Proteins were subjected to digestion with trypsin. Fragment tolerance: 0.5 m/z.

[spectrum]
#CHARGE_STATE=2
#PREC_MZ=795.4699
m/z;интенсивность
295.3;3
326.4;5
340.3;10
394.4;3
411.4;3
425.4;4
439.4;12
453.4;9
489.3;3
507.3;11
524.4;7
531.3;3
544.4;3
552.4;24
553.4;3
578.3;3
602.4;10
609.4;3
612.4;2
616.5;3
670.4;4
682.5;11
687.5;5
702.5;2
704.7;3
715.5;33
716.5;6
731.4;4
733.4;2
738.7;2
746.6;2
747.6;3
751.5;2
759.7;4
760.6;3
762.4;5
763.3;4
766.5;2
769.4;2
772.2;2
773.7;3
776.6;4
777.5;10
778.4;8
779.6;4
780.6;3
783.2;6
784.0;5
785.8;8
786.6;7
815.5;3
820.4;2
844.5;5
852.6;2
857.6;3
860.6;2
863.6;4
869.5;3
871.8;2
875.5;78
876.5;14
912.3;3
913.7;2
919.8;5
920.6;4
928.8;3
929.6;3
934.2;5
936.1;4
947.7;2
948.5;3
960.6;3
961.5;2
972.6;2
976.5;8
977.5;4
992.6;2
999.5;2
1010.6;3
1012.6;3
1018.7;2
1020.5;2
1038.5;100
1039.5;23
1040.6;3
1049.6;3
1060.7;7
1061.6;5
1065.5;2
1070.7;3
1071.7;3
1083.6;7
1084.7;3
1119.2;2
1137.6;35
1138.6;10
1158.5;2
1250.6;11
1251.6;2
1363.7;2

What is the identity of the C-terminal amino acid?
K, that is, lysine.

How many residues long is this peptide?
The peptide is 14 residues long.

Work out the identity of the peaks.
y4 = 507.3 | y5 = 578.3 | y7 = 778.4 | y8 = 875.5 | y9 = 1038.5 | y10 = 1137.6 | y11 = 1250.6 | y12 = 1363.7 | y12^2+ = 682.5 | b3 = 340.3 | b4 = 453.4 | b5 = 552.4 | b6 = 715.5 | b9 = 1012.6 | b10 = 1083.6 | a4 = 425.4 | a5 = 524.4 | a6 = 687.5 | b5 M+1 = 553.4 | b6 M+1 = 716.5 | y7 M+1 = 779.6 | y8 M+1 = 876.5 | y9 M+1 = 1039.5 | b10 M+1 = 1084.7 | y10 M+1 = 1138.6 | y11 M+1 = 1251.6

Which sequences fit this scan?
LLLLVYPSLASIC(cam)K
Assignment confidence: 0.99

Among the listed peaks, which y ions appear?
y4, y5, y7, y8, y9, y10, y11 and y12.

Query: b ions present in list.
b3, b4, b5, b6, b9 and b10.

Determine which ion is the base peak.
Ion y9 is the peak at m/z 1038.5: the last 9 residues (YPSLASICK), charge 1+.

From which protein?
CARD domain-containing protein (A0A8W8LDB1), residues 1179 to 1192; the same sequence is also encoded elsewhere (other genes: 2).